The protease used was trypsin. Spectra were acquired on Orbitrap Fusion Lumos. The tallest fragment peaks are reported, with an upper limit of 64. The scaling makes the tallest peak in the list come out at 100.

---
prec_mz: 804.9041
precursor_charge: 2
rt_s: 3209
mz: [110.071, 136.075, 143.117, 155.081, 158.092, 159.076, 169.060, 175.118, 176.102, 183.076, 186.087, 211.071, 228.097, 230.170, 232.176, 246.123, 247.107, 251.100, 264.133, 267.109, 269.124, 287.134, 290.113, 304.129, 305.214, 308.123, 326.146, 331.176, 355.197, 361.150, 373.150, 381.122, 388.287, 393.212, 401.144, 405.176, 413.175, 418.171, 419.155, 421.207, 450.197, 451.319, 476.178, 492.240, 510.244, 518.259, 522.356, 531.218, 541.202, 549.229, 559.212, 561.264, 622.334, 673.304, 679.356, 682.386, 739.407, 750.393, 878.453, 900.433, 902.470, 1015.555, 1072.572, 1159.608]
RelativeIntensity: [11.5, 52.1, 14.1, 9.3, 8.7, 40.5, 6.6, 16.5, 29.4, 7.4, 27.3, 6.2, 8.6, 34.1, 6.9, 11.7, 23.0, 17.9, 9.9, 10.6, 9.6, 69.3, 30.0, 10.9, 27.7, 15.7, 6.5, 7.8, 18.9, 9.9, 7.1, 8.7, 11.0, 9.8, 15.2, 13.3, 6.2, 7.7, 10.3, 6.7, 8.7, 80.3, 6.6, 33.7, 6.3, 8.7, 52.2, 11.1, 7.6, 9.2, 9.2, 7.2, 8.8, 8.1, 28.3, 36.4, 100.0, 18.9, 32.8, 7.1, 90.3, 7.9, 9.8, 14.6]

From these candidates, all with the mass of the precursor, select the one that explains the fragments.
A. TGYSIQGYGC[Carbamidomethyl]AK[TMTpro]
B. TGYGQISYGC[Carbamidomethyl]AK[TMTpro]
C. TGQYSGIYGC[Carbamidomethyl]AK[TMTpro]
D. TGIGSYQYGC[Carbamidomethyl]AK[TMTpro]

Choose C, TGQYSGIYGC[Carbamidomethyl]AK[TMTpro]. b and y ion matches: 6 for A, 6 for B, 11 for C and 6 for D.

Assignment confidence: 99%
Fragment ions: 136.075: immonium Y; 158.092: int GQ-CO; 159.076: b2; 186.087: int GQ; 251.100: int YS; 269.124: b3-H2O; 287.134: b3; 290.113: int YSG-H2O; 305.214: tag ion; 308.123: int YSG; 381.122: int YGC[Carbamidomethyl]; 421.207: int YSGI; 450.197: b4; 451.319: y1; 522.356: y2; 682.386: y3; 739.407: y4; 902.470: y5; 1015.555: y6; 1072.572: y7; 1159.608: y8